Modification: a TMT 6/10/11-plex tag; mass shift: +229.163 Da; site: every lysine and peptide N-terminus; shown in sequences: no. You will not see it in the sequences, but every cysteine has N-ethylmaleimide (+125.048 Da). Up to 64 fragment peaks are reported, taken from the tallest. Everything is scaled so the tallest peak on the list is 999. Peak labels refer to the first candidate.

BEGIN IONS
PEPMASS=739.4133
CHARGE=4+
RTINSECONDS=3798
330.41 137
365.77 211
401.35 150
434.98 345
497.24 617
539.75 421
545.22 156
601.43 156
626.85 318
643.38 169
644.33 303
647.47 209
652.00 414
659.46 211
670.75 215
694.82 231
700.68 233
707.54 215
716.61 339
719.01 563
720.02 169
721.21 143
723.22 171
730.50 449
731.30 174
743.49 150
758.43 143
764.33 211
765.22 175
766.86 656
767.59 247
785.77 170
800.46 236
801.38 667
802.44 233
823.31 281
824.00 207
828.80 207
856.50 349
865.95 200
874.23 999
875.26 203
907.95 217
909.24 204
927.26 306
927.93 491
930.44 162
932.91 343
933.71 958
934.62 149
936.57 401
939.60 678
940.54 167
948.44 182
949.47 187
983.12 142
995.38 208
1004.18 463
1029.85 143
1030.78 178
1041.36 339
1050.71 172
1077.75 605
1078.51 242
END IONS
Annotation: 652.00 y7^2+ | 716.61 y8^2+ +E | 824.00 y10^2+ +LT | 874.23 y11^2+ +T | 939.60 y12^2+ +M | 626.85 y12^3+ | 1004.18 y13^2+ +E | 719.01 y14^3+ +F | 545.22 b3 +ESV | 659.46 b4 +N | 730.50 b5 +A | 801.38 b6 +A | 948.44 b7 +F | 927.93 b19^3+ | 1077.75 y14^2+ or b8 | 802.44 b6 13C
Peptide matches:
1) ESVNAAFEMTLTEGNKLEKR - 99%
Modifications: only the fixed ones
Elemental formula: C120[13C]12H219N30[15N]3O40S
Protein match: Enoyl-CoA hydratase, mitochondrial (Echs1, Q8BH95)
Residues: 242-261
Species: Mus musculus
Observed mass: 2953.624 Da

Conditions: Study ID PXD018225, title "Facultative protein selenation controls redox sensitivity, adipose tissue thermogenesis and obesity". Source species: Mus musculus. The proteins underwent trypsin digestion. Instrument: LTQ Orbitrap Velos; fragmentation: CID. The fragment scans are low resolution (about ±0.5 m/z).